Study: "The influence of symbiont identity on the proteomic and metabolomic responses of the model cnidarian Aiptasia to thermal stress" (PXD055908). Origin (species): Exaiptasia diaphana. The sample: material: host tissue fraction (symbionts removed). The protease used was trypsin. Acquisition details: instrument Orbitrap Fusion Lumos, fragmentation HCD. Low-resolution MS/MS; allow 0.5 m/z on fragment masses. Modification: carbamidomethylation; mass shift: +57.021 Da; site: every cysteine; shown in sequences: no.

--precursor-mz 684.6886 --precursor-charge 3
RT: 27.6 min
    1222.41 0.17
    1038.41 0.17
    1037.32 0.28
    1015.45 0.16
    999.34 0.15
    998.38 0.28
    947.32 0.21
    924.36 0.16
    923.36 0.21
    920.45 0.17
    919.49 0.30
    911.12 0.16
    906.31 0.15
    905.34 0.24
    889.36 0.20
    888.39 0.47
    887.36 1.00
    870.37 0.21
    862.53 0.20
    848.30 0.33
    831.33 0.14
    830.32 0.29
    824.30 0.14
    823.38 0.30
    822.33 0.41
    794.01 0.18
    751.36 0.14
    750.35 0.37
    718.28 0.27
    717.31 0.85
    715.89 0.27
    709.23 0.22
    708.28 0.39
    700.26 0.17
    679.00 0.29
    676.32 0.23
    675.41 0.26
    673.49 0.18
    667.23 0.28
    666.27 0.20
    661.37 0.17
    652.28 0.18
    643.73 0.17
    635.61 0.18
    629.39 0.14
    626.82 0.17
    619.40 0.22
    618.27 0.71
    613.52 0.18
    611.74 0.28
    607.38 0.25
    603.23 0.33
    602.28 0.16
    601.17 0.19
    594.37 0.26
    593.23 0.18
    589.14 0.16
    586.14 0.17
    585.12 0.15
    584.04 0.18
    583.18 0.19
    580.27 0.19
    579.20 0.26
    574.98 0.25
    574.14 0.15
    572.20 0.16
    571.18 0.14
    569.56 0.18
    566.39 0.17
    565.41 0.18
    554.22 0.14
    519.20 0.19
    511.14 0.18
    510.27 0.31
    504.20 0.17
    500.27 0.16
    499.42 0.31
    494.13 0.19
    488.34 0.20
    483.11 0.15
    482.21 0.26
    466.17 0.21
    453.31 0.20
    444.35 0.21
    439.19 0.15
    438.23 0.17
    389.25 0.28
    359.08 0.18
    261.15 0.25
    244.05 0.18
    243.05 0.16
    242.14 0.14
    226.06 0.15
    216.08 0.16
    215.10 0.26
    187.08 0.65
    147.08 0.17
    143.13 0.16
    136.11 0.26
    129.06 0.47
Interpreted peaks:
- 147.08: y(1) +K
- 261.15: y(2) +N
- 389.25: y(3) +K
- 504.20: y(4) +D
- 618.27: y(5) +N
- 717.31: y(6) +V
- 830.32: y(7) +L
- 887.36: y(8) +G
- 444.35: y(8)^2
- 1015.45: y(9) +Q
- 565.41: y(10)^2 +N
- 794.01: y(14)^2
- 862.53: y(15)^2 +H
- 919.49: y(16)^2 +N
- 215.10: b(2) +TI
- 466.17: b(4) +NH
- 579.20: b(5) +L
- 708.28: b(6) +E
- 822.33: b(7) +N
- 923.36: b(8) +T
- 519.20: b(9)^2 +N
- 583.18: b(10)^2 +Q
- 1222.41: b(11) +G
- 611.74: b(11)^2
- 129.06: y(1)-H2O
- 243.05: y(2)-H2O
- 244.05: y(2)-NH3
- 601.17: y(5)-NH3
- 700.26: y(6)-NH3
- 870.37: y(8)-NH3
- 905.34: b(8)-H2O
- 510.27: b(9)-H2O^2
- 187.08: a(2)
- 603.23: b(11)-H2O^2 or b(11)-NH3^2
- 619.40: y(5) iso1
- 709.23: b(6) iso1
- 718.28: y(6) iso1
- 831.33: y(7) iso1
- 888.39: y(8) iso1
What it could be:
- TINHLENTNQGLVNDKNK, probability 99%
Molecular formula: C85H142N28O31
Matched intensity: 49%
Bonds covered: 16 of 17
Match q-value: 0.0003
Organism: Exaiptasia diaphana
Measured neutral mass: 2051.044 Da
Residues whose order the peaks leave open: T1-I2